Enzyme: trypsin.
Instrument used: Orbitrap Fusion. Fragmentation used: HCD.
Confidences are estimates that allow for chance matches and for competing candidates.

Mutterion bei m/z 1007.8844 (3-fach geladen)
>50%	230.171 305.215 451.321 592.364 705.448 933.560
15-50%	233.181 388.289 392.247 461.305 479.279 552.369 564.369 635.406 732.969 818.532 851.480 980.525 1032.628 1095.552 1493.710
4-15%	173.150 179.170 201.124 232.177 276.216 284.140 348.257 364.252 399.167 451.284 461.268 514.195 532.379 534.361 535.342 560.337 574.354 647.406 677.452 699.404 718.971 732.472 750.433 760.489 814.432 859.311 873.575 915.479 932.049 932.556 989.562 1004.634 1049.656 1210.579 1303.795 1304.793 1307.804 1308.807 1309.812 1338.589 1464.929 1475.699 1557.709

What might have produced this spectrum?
{"(+304.21)-SSILLDVK(+304.21)PWDDETDM(+15.99)TK(+304.21)": "confident, 99%"}

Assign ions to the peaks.
int SI (201.124); int PW (284.140); cleaved tag (305.215); a1 (364.252); b1 (392.247); int PWD (399.167); a2 (451.284); y1 (451.321); b2-H2O (461.268); b2 (479.279); int PWDD (514.195); int VK(+304.21) (532.379); y2-H2O (534.361); y2-NH3 (535.342); y2 (552.369); a3 (564.369); b3-H2O (574.354); b3 (592.364); y3-CH4SO (635.406); int DVK(+304.21) (647.406); a4 (677.452); y3 (699.404); b4 (705.448); b8(2+) (732.969); y4-CH4SO (750.433); int LDVK(+304.21) (760.489); y4 (814.432); b5 (818.532); y5-CH4SO (851.480); y5 (915.479); b11(2+) (932.049); b11(2+) isotope (932.556); b6 (933.560); y6-CH4SO (980.525); b12(2+) (989.562); a7 (1004.634); b7 (1032.628); y7-CH4SO (1095.552); y8-CH4SO (1210.579); b8 (1464.929); y10-CH4SO (1493.710); y10 (1557.709)

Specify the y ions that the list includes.
y1, y2, y3, y4, y5 and y10.

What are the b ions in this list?
b1, b2, b3, b4, b5, b6, b7, b8, b11 and b12.

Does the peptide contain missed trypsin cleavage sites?
Zero.

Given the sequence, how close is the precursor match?
m/z (calc) = 1007.8805; error = +3.8 ppm.